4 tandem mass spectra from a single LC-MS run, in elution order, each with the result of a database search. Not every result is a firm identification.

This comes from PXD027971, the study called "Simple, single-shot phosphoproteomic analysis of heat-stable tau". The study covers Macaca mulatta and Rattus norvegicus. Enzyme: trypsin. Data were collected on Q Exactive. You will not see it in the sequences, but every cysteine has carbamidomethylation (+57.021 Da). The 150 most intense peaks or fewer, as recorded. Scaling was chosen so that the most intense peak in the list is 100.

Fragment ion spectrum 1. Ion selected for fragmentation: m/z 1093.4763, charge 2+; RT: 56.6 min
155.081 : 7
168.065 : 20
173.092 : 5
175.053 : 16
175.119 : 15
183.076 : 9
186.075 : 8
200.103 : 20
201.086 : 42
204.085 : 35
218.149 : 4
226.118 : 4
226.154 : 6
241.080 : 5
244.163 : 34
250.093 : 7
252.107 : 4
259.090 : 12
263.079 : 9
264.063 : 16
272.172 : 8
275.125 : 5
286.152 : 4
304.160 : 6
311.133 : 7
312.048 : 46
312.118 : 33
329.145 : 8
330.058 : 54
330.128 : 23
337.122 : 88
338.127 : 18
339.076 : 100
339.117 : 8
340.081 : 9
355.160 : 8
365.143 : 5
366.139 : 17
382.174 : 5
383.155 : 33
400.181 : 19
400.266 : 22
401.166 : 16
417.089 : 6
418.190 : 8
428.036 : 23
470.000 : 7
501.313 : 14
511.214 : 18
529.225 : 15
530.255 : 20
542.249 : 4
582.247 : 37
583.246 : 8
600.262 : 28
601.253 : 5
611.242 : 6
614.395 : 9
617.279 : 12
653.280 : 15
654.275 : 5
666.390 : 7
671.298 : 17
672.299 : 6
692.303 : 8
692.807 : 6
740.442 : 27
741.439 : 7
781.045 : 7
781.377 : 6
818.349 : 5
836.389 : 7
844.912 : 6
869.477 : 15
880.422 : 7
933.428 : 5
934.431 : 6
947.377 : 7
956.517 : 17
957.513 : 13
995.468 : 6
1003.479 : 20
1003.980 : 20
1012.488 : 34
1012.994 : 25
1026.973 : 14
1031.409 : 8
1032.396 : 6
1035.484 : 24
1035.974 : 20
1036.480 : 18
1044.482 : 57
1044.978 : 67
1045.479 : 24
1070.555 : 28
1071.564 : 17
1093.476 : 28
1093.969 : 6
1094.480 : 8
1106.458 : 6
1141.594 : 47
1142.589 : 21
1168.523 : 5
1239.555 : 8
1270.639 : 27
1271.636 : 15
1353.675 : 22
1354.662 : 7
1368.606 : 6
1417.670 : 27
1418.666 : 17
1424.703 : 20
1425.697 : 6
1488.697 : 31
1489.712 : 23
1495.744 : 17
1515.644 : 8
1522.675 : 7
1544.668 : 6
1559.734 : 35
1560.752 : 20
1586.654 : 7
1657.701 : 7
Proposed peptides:
1. EAEAQAAM[Oxidation]EANSEGS[Phospho]LTRPK, near certain, 98%
Modifications: oxidation on M8 and phosphorylation on S15; Mass error: +1.0 ppm; Measured neutral mass: 2184.938 Da
Labelled peaks: a2 (173.092) | b2-H2O (183.076) | int(AQ) (200.103) | b2 (201.086) | y2-H2O (226.154) | y2 (244.163) | int(EAQ-H2O) (311.133) | b3-H2O (312.118) | int(EAQ) (329.145) | b3 (330.128) | b4-H2O (383.155) | int(AEAQ) (400.181) | y3 (400.266) | b4 (401.166) | y4 (501.313) | b5-H2O (511.214) | b5 (529.225) | b6-H2O (582.247) | b6-H2O isotope (583.246) | b6 (600.262) | y5 (614.395) | b7-H2O (653.280) | b7 (671.298) | b7 isotope (672.299) | y7-H3PO4 (740.442) | y7-H3PO4 isotope (741.439) | y8-H3PO4 (869.477) | b9 (947.377) | y9-H3PO4 (956.517) | y9-H3PO4 isotope (957.513) | precursor-H3PO4^2+ (1044.482) | precursor-H3PO4^2+ isotope (1044.978) | precursor-H3PO4^2+ 2nd isotope (1045.479) | y10-H3PO4 (1070.555) | y10-H3PO4 isotope (1071.564) | precursor^2+ (1093.476) | precursor^2+ isotope (1093.969) | precursor^2+ 2nd isotope (1094.480) | y11-H3PO4 (1141.594) | y11-H3PO4 isotope (1142.589) | y10 (1168.523) | y11 (1239.555) | y12-H3PO4 (1270.639) | y12-H3PO4 isotope (1271.636) | y12 (1368.606) | y13-H3PO4 (1417.670) | y13-H3PO4 isotope (1418.666) | y14-H3PO4 (1488.697) | y14-H3PO4 isotope (1489.712) | y13 (1515.644) | y14-CH4SO (1522.675) | y15-H3PO4 (1559.734) | y15 (1657.701)

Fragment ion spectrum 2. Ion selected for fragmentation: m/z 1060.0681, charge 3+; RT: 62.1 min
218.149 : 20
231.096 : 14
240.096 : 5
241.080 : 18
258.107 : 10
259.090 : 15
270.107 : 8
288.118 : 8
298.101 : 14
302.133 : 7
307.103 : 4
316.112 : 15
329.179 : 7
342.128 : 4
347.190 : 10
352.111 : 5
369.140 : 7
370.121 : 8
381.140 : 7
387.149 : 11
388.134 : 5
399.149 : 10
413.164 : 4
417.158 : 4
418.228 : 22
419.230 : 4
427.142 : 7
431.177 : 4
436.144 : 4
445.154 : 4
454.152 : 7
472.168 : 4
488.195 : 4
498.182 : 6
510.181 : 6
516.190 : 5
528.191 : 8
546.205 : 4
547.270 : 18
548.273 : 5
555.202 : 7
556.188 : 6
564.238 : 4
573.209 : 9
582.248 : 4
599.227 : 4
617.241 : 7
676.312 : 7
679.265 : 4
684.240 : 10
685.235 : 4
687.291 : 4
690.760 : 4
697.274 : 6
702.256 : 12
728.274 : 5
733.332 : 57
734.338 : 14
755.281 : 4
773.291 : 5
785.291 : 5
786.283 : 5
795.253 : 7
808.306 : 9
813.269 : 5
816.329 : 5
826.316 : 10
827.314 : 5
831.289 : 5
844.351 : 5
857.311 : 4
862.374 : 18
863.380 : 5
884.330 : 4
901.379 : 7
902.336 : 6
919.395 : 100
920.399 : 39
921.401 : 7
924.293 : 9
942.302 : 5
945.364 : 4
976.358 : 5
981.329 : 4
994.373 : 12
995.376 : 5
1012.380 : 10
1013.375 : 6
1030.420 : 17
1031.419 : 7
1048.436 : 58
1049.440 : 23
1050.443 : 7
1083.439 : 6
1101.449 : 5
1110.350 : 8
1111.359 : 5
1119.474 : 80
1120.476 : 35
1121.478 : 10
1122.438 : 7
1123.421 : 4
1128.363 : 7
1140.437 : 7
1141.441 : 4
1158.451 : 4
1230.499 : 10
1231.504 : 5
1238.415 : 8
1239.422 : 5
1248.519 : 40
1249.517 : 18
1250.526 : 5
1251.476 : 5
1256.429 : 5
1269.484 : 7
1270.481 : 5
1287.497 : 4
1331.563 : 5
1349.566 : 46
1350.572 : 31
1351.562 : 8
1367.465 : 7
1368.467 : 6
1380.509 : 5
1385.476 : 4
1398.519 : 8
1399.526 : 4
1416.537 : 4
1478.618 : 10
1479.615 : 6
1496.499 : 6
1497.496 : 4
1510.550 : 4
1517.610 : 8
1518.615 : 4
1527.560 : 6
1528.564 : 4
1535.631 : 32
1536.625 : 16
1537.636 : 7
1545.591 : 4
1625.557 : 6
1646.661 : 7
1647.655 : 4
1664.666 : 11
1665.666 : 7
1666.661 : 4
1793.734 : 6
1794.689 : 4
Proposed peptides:
1. EGSS[Phospho]EKDEGEQEEEGETEAEGEGEEAEAK, toss-up, 55%
2. EGS[Phospho]SEKDEGEQEEEGETEAEGEGEEAEAK, toss-up, 40%
Localization is not certain.
Measured neutral mass: 3177.182 Da
Labelled peaks (first sequence): y2 (218.149) | int(ET) (231.096) | int(EQ-H2O) (240.096) | int(EE-H2O) (241.080) | int(EQ) (258.107) | int(EE) (259.090) | int(GET-H2O) (270.107) | int(GET) (288.118) | int(EGE-H2O) (298.101) | int(TEA) (302.133) | int(EGE) (316.112) | y3-H2O (329.179) | y3 (347.190) | int(EQE-H2O) (369.140) | int(EEE-H2O) (370.121) | int(EQE) (387.149) | int(EEE) (388.134) | int(EGET) (417.158) | y4 (418.228) | y4 isotope (419.230) | int(ETEA) (431.177) | int(EEEG) (445.154) | b5-H3PO4 (472.168) | int(EQEE) (516.190) | y5 (547.270) | y5 isotope (548.273) | y6 (676.312) | y7 (733.332) | y7 isotope (734.338) | b14-H3PO4^2+ (773.291) | b7-H2O (795.253) | b7 (813.269) | y8 (862.374) | y8 isotope (863.380) | y9-H2O (901.379) | y9 (919.395) | y9 isotope (920.399) | y9 2nd isotope (921.401) | b8-H2O (924.293) | b8 (942.302) | y10-H2O (1030.420) | y10-H2O isotope (1031.419) | y10 (1048.436) | y10 isotope (1049.440) | y10 2nd isotope (1050.443) | b10-H2O (1110.350) | b10-H2O isotope (1111.359) | y11 (1119.474) | y11 isotope (1120.476) | y11 2nd isotope (1121.478) | b10 (1128.363) | b11-H3PO4 (1158.451) | y12-H2O (1230.499) | y12-H2O isotope (1231.504) | b11-H2O (1238.415) | b11-H2O isotope (1239.422) | y12 (1248.519) | y12 isotope (1249.517) | y12 2nd isotope (1250.526) | b11 (1256.429) | b12-H3PO4 (1287.497) | y13-H2O (1331.563) | y13 (1349.566) | y13 isotope (1350.572) | b12-H2O (1367.465) | b12-H2O isotope (1368.467) | b12 (1385.476) | b13-H3PO4 (1416.537) | y14 (1478.618) | y14 isotope (1479.615) | b13-H2O (1496.499) | b13-H2O isotope (1497.496) | y15-H2O (1517.610) | y15-H2O isotope (1518.615) | y15 (1535.631) | y15 isotope (1536.625) | y15 2nd isotope (1537.636) | y16-H2O (1646.661) | y16-H2O isotope (1647.655) | y16 (1664.666) | y16 isotope (1665.666) | y16 2nd isotope (1666.661)

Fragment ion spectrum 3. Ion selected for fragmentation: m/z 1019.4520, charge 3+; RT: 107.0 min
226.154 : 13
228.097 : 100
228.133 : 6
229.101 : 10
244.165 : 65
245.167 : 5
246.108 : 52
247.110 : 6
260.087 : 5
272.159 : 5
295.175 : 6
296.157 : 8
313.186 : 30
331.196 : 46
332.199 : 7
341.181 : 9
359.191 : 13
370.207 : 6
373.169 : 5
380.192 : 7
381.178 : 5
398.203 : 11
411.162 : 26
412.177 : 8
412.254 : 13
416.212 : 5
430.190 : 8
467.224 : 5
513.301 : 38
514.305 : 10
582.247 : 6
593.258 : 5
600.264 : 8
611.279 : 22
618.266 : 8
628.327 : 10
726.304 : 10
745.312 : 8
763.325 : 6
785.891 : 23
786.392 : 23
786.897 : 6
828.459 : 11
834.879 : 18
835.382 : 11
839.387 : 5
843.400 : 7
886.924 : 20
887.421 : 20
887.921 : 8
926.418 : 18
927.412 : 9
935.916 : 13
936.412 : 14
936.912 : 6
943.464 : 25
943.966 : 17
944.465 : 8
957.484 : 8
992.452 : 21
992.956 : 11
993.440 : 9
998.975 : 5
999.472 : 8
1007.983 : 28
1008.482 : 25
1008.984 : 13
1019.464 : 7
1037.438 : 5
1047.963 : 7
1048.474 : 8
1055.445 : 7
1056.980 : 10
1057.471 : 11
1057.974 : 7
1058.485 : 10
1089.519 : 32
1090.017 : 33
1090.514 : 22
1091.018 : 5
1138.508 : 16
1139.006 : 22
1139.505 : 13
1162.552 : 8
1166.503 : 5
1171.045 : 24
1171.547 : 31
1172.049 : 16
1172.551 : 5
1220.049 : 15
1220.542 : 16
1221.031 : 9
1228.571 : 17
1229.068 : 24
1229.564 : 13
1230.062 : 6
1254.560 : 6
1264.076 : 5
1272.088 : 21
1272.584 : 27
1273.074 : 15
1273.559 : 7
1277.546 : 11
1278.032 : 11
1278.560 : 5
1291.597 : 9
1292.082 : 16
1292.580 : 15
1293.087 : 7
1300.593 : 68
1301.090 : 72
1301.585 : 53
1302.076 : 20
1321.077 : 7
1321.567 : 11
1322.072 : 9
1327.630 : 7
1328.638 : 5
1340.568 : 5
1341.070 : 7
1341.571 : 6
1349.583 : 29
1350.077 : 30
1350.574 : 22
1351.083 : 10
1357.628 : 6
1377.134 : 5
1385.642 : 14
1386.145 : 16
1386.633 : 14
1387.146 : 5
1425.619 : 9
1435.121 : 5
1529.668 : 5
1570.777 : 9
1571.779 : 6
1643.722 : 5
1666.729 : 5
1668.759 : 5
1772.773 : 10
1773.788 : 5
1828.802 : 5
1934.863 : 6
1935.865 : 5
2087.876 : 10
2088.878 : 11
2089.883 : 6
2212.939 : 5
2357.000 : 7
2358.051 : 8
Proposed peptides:
1. STGLGSDYYELSDSRGNAQESLDTVS[Phospho]PK, near certain, 99%
Modifications: phosphorylation on S26; Mass error: +1.5 ppm; Measured neutral mass: 3055.334 Da
Labelled peaks: y2-H2O (226.154) | b3-H2O (228.097) | int(GLG) (228.133) | b3-H2O isotope (229.101) | y2 (244.165) | y2 isotope (245.167) | b3 (246.108) | b3 isotope (247.110) | int(GSD) (260.087) | int(TGL) (272.159) | y3-H3PO4 (313.186) | a4 (331.196) | a4 isotope (332.199) | b4-H2O (341.181) | b4 (359.191) | int(LGSD) (373.169) | b5-H2O (398.203) | y3 (411.162) | y4-H3PO4 (412.254) | b5 (416.212) | y5-H3PO4 (513.301) | y5-H3PO4 isotope (514.305) | y5-H2O (593.258) | b7-H2O (600.264) | y5 (611.279) | b7 (618.266) | y6-H3PO4 (628.327) | y6 (726.304) | b8-H2O (763.325) | y15-H3PO4^2+ (785.891) | y15-H3PO4^2+ isotope (786.392) | y15-H3PO4^2+ 2nd isotope (786.897) | y15^2+ (834.879) | y15^2+ isotope (835.382) | y7 (839.387) | y16-H3PO4^2+ (843.400) | y17-H3PO4^2+ (886.924) | y17-H3PO4^2+ isotope (887.421) | y17-H3PO4^2+ 2nd isotope (887.921) | y8 (926.418) | y17^2+ (935.916) | y17^2+ isotope (936.412) | y17^2+ 2nd isotope (936.912) | y18-H3PO4^2+ (943.464) | y18-H3PO4^2+ isotope (943.966) | y18-H3PO4^2+ 2nd isotope (944.465) | y9-H3PO4 (957.484) | y18^2+ (992.452) | y18^2+ isotope (992.956) | y19-H3PO4^2+ (1007.983) | y19-H3PO4^2+ isotope (1008.482) | y19-H3PO4^2+ 2nd isotope (1008.984) | y9-H2O (1037.438) | y19-H2O^2+ (1047.963) | y19^2+ (1056.980) | y20-H3PO4^2+ (1089.519) | y20-H3PO4^2+ isotope (1090.017) | y20-H3PO4^2+ 2nd isotope (1090.514) | y20-H3PO4^2+ 3rd isotope (1091.018) | y20^2+ (1138.508) | y20^2+ isotope (1139.006) | y20^2+ 2nd isotope (1139.505) | y10-NH3 (1166.503) | y21-H3PO4^2+ (1171.045) | y21-H3PO4^2+ isotope (1171.547) | y21-H3PO4^2+ 2nd isotope (1172.049) | y21-H3PO4^2+ 3rd isotope (1172.551) | y21^2+ (1220.049) | y21^2+ isotope (1220.542) | y22-H3PO4^2+ (1228.571) | y22-H3PO4^2+ isotope (1229.068) | y22-H3PO4^2+ 2nd isotope (1229.564) | y22-H3PO4^2+ 3rd isotope (1230.062) | y11 (1254.560) | y23-H3PO4^2+ (1272.088) | y23-H3PO4^2+ isotope (1272.584) | b12 (1273.559) | y22^2+ (1277.546) | y24-H3PO4^2+ (1300.593) | y24-H3PO4^2+ isotope (1301.090) | y24-H3PO4^2+ 2nd isotope (1301.585) | y24-H3PO4^2+ 3rd isotope (1302.076) | y23^2+ (1321.077) | y13-H3PO4 (1327.630) | y13-H3PO4 isotope (1328.638) | y24-H2O^2+ (1340.568) | y24-H2O^2+ isotope (1341.070) | y24-H2O^2+ 2nd isotope (1341.571) | y24^2+ (1349.583) | y24^2+ isotope (1350.077) | y24^2+ 2nd isotope (1350.574) | y24^2+ 3rd isotope (1351.083) | y26-H3PO4^2+ (1385.642) | y26-H3PO4^2+ isotope (1386.145) | y13 (1425.619) | y15-H3PO4 (1570.777) | y15-H3PO4 isotope (1571.779) | y15 (1668.759)

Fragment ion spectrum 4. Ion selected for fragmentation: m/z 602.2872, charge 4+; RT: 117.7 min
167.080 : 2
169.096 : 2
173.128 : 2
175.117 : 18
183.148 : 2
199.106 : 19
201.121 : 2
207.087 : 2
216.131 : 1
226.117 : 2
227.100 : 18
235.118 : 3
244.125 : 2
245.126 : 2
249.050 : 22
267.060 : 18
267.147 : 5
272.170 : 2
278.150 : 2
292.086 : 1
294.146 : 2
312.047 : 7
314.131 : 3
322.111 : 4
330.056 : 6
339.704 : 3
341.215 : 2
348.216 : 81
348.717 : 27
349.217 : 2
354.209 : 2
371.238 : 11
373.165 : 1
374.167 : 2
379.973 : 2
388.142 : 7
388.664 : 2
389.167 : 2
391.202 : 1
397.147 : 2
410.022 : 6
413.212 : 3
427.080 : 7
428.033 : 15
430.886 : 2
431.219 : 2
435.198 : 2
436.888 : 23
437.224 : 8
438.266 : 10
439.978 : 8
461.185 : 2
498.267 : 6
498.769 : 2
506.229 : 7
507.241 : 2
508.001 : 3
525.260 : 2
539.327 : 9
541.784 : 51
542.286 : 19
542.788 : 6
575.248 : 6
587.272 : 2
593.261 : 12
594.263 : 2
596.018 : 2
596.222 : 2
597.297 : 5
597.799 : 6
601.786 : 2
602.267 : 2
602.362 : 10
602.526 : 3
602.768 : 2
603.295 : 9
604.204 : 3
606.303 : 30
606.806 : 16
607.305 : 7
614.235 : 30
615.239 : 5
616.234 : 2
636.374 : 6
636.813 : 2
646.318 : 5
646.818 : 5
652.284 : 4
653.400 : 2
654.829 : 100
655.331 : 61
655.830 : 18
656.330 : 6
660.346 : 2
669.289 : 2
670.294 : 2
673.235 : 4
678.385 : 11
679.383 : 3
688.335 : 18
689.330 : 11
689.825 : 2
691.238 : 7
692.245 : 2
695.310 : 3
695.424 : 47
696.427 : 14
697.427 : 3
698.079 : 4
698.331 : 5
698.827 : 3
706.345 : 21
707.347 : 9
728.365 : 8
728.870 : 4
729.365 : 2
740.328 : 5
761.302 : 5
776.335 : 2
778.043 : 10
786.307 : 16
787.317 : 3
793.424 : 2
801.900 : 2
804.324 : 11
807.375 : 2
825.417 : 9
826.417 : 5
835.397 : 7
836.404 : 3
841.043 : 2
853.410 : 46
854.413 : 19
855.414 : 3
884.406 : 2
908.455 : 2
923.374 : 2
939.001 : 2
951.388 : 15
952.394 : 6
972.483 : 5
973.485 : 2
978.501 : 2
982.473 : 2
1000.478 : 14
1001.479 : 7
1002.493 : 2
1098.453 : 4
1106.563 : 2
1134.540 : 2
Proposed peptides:
1. ALS[Phospho]HDSIFFPESGQDPARPVR, near certain, 98%
Modifications: phosphorylation on S3; Mass error: +1.3 ppm; Measured neutral mass: 2405.120 Da
Labelled peaks: int(PA) (169.096) | int(SI-CO) (173.128) | y1 (175.117) | int(PE-CO) (199.106) | int(SI) (201.121) | int(PE) (227.100) | int(FP) (245.126) | int(PES) (314.131) | y6-NH3^2+ (339.704) | y6^2+ (348.216) | y6^2+ isotope (348.717) | y6^2+ 2nd isotope (349.217) | y3-NH3 (354.209) | y3 (371.238) | int(FPE) (374.167) | int(SGQD) (388.142) | b4-H3PO4 (391.202) | y12^3+ (436.888) | y12^3+ isotope (437.224) | y9^2+ (498.267) | y9^2+ isotope (498.769) | b5-H3PO4 (506.229) | y10^2+ (541.784) | y10^2+ isotope (542.286) | y10^2+ 2nd isotope (542.788) | b6-H3PO4 (593.261) | b6-H3PO4 isotope (594.263) | y11-H2O^2+ (597.297) | y11-H2O^2+ isotope (597.799) | b5 (604.204) | y11^2+ (606.303) | y11^2+ isotope (606.806) | y11^2+ 2nd isotope (607.305) | int(PESGQD) (614.235) | int(PESGQD) isotope (615.239) | y12-NH3^2+ (646.318) | y12-NH3^2+ isotope (646.818) | y12^2+ (654.829) | y12^2+ isotope (655.331) | y12^2+ 2nd isotope (655.830) | y12^2+ 3rd isotope (656.330) | b6 (691.238) | b6 isotope (692.245) | y6 (695.424) | y6 isotope (696.427) | y6 2nd isotope (697.427) | b7-H3PO4 (706.345) | b7-H3PO4 isotope (707.347) | y13^2+ (728.365) | y13^2+ isotope (728.870) | y13^2+ 2nd isotope (729.365) | b7-H2O (786.307) | b7-H2O isotope (787.317) | y7-NH3 (793.424) | y14^2+ (801.900) | b7 (804.324) | b8-H3PO4 (853.410) | b8-H3PO4 isotope (854.413) | b8-H3PO4 2nd isotope (855.414) | b8 (951.388) | b8 isotope (952.394) | y9-NH3 (978.501) | b9-H3PO4 (1000.478) | b9-H3PO4 isotope (1001.479) | b9 (1098.453)